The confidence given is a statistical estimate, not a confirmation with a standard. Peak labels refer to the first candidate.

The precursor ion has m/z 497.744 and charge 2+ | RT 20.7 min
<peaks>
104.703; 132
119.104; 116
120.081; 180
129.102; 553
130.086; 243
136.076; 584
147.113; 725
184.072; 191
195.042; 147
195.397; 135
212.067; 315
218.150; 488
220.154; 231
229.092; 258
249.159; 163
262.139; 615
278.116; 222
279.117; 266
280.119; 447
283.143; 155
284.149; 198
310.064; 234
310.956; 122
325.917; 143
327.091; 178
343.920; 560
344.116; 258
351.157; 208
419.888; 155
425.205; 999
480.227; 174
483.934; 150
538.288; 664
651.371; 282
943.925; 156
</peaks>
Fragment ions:
  425.205 y3
  147.113 y1
  538.288 y4
  262.139 y2
  136.076 immonium Y
  129.102 y1-H2O
  212.067 b2-NH3
  651.371 y5
  229.092 b2
  344.116 b3
  130.086 y1-NH3
  327.091 b3-NH3
Proposed peptide: NNDIIYDK, 99%
Mods: none; Formula: C43H67N11O16; Explained intensity: 53%; Bonds covered: 6 of 7; Stretches of unproven order: none

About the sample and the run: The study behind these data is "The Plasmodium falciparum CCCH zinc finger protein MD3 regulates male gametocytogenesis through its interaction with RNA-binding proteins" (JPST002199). The sample: organism: Plasmodium falciparum. Digestion enzyme: trypsin. These are HCD spectra.